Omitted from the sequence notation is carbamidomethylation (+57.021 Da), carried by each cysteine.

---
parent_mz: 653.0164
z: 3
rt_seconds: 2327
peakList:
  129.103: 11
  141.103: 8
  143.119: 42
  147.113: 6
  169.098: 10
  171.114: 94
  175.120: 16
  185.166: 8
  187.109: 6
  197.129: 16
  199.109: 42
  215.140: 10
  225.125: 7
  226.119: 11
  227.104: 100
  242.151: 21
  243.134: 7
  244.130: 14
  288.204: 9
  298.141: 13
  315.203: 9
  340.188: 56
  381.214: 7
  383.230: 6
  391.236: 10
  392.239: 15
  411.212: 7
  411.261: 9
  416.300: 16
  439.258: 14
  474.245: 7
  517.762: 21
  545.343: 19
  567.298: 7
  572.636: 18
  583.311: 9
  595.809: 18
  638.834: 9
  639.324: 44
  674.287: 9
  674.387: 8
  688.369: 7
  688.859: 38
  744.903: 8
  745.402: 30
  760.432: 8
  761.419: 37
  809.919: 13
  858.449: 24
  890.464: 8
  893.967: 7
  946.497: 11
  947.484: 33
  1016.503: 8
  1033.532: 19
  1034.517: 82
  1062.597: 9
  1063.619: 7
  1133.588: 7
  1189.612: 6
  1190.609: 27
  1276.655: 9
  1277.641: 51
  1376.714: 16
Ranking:
1) VAAPEIVSGVSGESEQ(+0.98)KLR | 99%
PTMs: deamidation on Q16; Calculated mass: 1956.0164 Da; Precursor mass error: +5.6 ppm; Share of listed intensity explained: 84%; Backbone bonds with an ion: 17 of 18; Source protein: Nuclear valosin-containing protein-like (NVL, O15381); Organism: Homo sapiens; Measured neutral mass: 1956.027 Da
Peak annotations:
227.104 int(PE)
171.114 b2+
1034.517 y9+
340.188 int(PEI)
1277.641 y12+
639.324 y12++
143.119 a2+
199.109 int(PE-CO)
688.859 y13++
761.419 y6+
947.484 y8+
745.402 y14++
1190.609 y11+
858.449 y16++
242.151 b3+
517.762 y9++
545.343 y4+
572.636 y16+++
595.809 y11++
1376.714 y13+
175.120 y1+
416.300 y3+
244.130 int(VSG)
439.258 int(PEIV)
298.141 int(APE)
809.919 y15++
226.119 int(VSG-H2O)
169.098 int(AP)
215.140 int(EI-CO)
288.204 y2+
583.311 int(PEIVSG)
141.103 int(AP-CO)
890.464 y7+
1016.503 y9-H2O+
674.387 y5+
1133.588 y10+
893.967 y17++
474.245 y8++
243.134 int(EI)
225.125 int(EI-H2O)
381.214 y6++
567.298 y10++
187.109 int(VS)

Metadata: This one is from Homo sapiens. Protease used: trypsin. Fragmentation: HCD.